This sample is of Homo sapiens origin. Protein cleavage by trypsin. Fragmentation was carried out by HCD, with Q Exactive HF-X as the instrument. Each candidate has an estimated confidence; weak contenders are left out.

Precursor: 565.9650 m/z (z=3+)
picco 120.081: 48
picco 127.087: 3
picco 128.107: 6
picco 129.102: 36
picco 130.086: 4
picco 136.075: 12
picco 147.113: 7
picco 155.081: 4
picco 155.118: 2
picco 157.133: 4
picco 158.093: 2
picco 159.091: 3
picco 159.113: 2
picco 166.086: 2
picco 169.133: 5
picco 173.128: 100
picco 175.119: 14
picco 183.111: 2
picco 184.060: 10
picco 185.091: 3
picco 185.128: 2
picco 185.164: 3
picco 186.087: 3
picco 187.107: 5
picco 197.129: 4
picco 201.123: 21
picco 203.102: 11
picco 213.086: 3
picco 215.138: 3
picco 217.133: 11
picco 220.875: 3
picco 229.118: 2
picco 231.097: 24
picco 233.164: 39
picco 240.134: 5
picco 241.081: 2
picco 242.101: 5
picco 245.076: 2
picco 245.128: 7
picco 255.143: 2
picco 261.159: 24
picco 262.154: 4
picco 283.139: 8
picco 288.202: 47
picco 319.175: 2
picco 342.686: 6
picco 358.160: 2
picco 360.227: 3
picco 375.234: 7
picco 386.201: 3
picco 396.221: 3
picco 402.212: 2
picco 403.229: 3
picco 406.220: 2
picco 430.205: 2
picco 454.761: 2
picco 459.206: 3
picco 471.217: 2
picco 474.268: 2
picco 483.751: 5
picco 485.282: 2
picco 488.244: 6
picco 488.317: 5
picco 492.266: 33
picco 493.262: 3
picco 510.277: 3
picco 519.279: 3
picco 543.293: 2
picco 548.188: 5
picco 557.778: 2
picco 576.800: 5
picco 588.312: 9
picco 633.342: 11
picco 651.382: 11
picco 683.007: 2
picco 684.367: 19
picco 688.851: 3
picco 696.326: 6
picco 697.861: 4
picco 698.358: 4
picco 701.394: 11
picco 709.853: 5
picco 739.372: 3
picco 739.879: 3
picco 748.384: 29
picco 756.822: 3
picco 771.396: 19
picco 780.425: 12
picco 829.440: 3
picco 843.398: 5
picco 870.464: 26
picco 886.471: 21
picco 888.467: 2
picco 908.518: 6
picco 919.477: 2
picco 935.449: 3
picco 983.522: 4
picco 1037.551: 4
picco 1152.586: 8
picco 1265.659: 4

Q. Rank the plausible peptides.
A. TVTEIDEKEYISLR (0.99)

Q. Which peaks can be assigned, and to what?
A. Y immonium at 136.08, y1-NH3 at 158.09, a2 at 173.13, y1 at 175.12, b2-H2O at 183.11, b2 at 201.12, y2 at 288.20, int(EID) at 358.16, y3 at 375.23, y7++ at 454.76, int(TEID) at 459.21, y4 at 488.32, y8-H2O++ at 510.28, y8++ at 519.28, y9++ at 576.80, y10++ at 633.34, y5 at 651.38, y11-H2O++ at 688.85, b12-NH3++ at 696.33, y11++ at 697.86, y11++ 13C at 698.36, y12-H2O++ at 739.37, y12-H2O++ 13C at 739.88, y12++ at 748.38, y6 at 780.43, y7 at 908.52, y8 at 1037.55, y9 at 1152.59
Likely co-fragmented peptide: FPGQLNADLR [z=2] - b2 at 245.13, y3 at 403.23, b4 at 430.21, y4 at 474.27, b5 at 543.29, y5 at 588.31, y6 at 701.39, b8 at 843.40, y8 at 886.47, y9 at 983.52